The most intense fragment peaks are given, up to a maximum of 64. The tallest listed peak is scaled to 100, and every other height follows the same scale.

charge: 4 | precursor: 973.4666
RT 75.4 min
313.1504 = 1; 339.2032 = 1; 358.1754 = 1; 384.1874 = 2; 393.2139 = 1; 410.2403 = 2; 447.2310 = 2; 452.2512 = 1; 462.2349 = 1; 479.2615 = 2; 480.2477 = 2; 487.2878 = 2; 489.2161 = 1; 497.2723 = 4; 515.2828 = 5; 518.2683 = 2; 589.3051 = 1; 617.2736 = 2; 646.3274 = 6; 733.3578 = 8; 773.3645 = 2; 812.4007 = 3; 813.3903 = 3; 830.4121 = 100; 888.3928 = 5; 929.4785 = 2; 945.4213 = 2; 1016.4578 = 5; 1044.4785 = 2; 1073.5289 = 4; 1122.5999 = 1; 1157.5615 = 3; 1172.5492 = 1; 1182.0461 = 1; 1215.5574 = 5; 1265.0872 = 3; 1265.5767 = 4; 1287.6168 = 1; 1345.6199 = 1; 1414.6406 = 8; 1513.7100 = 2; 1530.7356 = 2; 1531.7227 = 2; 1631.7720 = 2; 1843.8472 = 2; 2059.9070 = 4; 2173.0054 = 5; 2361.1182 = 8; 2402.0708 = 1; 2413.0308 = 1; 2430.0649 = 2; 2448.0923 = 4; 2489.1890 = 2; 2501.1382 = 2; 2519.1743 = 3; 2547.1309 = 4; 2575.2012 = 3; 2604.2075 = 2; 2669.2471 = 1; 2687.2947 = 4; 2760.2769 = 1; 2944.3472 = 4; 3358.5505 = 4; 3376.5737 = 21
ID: GVASSLPPYMQGVDGAPTNFRPDSELMGSVPSGAASANR - 90%
PTMs: none | Theoretical neutral mass: 3889.8363 Da | From protein: Uncharacterized protein (SMACR_09267, A0A8S8ZEP6) | Protein positions: 704-742 | Protein's organism: Sordaria macrospora | Precursor neutral mass: 3889.837 Da | Order taken from the database: G1-L6, P7-Q11, G12-V13, G15-A16, P17-L26, G28-S29, S36-R39
Assigned peaks: 313.1504 int. PTN; 358.1754 y8-H2O++; 384.1874 b5-H2O+; 447.2310 y4+; 487.2878 a6+; 489.2161 int. PPYM; 497.2723 b6-H2O+; 515.2828 b6+; 518.2683 y5+; 589.3051 y6+; 617.2736 int. PPYMQ; 646.3274 y7+; 733.3578 y8+; 812.4007 y9-H2O+; 813.3903 y9-NH3+; 830.4121 y9+; 929.4785 y10+; 1073.5289 y12+; 1172.5492 y23-NH3++; 1513.7100 b16-NH3+; 1530.7356 b16+; 2361.1182 y23+; 2489.1890 y25+; 2604.2075 y26+; 2669.2471 b26-H2O+; 2687.2947 b26+; 2760.2769 y28+; 2944.3472 b29-H2O+; 3358.5505 y33-H2O+; 3376.5737 y33+

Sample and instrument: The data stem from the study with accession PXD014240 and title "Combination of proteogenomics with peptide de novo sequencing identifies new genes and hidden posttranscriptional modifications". The biological material was derived from Sordaria macrospora. The sample: strain: R19027 (wild type); genotype: wild type; genome: PRJNA391581; material: mycelium; time: 7 days; medium: BMM liquid medium; method: trypsin digestion, pH 8. Proteolytic enzyme: trypsin.